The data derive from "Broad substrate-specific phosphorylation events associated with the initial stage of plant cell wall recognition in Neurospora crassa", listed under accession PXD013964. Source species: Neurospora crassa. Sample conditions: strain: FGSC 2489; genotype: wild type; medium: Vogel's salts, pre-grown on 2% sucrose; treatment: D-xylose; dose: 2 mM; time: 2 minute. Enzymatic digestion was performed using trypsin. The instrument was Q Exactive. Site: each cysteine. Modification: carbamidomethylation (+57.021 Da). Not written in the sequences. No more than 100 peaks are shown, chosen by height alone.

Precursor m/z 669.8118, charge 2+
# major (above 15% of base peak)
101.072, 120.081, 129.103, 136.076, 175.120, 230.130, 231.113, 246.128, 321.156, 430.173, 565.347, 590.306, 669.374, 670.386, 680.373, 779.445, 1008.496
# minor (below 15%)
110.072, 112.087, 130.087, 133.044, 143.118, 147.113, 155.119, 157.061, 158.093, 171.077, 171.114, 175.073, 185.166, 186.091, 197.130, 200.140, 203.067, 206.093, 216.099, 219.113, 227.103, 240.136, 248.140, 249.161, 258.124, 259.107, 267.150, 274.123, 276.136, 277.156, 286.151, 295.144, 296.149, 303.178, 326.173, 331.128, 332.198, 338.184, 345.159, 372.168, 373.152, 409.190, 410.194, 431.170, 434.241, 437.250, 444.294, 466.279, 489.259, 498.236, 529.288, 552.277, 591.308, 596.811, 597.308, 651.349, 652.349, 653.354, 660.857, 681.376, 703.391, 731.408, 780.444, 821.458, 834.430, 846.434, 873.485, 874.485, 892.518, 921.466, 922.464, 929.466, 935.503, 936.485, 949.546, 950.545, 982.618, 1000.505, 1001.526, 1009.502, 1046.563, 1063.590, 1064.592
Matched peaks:
175.12,y1
303.18,y2
489.26,y3
590.31,y4
703.39,y5
834.43,y6
921.47,y7
1008.50,y8
203.07,b2
331.13,b3
158.09,y1-NH3
286.15,y2-NH3
175.07,a2
101.07,Imm-Q
112.09,Imm-R-NH3
591.31,y4+i
922.46,y7+i
1009.50,y8+i
Top candidate: SDQSSMLTWQR
Match probability: 99%
Theoretical neutral mass: 1337.6034 Da | Share of listed intensity explained: 19% | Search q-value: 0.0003 | Taxon: Neurospora crassa | Measured neutral mass: 1337.609 Da | Order taken from the database: S1-D2